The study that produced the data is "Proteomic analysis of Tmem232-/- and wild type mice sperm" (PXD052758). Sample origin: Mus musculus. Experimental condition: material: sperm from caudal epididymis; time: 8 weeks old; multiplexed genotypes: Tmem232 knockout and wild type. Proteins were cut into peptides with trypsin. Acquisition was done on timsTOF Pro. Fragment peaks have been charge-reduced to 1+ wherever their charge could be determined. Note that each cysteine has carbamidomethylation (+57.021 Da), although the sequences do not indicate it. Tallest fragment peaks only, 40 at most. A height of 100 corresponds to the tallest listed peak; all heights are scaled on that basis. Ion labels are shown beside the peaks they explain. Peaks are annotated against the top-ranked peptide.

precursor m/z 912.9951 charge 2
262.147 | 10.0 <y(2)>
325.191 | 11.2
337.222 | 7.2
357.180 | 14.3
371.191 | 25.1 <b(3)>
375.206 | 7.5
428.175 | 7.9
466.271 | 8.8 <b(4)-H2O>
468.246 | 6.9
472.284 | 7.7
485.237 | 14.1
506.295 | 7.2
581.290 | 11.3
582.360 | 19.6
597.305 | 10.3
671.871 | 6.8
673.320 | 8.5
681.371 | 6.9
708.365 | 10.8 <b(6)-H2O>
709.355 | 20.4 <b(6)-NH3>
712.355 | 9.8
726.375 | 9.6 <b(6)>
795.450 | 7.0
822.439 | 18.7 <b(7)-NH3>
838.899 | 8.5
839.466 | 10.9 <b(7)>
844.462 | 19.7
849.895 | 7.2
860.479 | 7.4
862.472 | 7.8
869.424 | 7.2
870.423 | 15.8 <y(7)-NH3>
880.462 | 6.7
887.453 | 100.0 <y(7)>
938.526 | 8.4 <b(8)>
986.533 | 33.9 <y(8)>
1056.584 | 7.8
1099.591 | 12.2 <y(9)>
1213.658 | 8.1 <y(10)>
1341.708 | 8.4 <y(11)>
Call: EQLIQNLVPEDK[+43.0058]LSR
Confidence in the match: high
Molecular formula: C78H133N23O27 | Theoretical neutral mass: 1823.9741 Da | Mass error: +0.8 ppm | Explained intensity: 56% | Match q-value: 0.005 | Species: Mus musculus | Measured neutral mass: 1823.976 Da | Order not fixed by the main ion series: E1-L3, P9-L13, S14-R15